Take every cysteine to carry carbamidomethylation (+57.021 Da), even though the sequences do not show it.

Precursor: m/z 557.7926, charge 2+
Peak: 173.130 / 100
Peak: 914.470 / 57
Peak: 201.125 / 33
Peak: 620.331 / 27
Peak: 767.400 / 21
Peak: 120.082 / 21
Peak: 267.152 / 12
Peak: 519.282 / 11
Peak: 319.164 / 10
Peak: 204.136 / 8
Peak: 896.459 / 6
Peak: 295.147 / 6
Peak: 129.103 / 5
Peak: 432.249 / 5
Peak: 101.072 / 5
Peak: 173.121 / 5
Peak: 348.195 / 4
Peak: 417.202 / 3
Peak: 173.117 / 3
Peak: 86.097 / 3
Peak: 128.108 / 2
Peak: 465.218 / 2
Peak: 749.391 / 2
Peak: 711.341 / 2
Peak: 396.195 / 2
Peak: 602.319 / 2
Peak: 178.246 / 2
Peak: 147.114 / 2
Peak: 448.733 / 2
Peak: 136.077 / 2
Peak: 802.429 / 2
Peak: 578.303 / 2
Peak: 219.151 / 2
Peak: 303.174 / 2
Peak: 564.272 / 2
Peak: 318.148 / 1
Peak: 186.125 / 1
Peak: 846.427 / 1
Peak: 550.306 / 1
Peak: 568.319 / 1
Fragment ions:
y1 +K	147.11
y2 +G	204.14
y3 +D	319.16
y4 +L	432.25
y5 +S	519.28
y6 +T	620.33
y7 +F	767.40
y8 +F	914.47
b2 +TV	201.13
b3 +F	348.20
y1-H2O	129.10
y2-H2O	186.13
y6-H2O	602.32
y7-H2O	749.39
y8-H2O	896.46
y8-H2O(2+)	448.73
b5-H2O	578.30
a2	173.13
internal FF-CO	267.15
internal FF	295.15
internal FFT	396.20
internal TSLD	417.20
immonium L/I	86.10
immonium F	120.08
Proposed peptide: TVFFTSLDGK, secure
Modified residues: none
Calculated monoisotopic mass: 1113.5706 Da
Intensity explained: 91%
Bond coverage: 8 of 9
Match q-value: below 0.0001
Observed mass: 1113.571 Da
Order taken from the database: T1-V2

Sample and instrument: The sample derives from Prevotella intermedia ATCC 25611 = DSM 20706. Sample details: strain: ATCC 25611. Proteolysis was carried out with trypsin. The mass spectrometer was Orbitrap Fusion Lumos.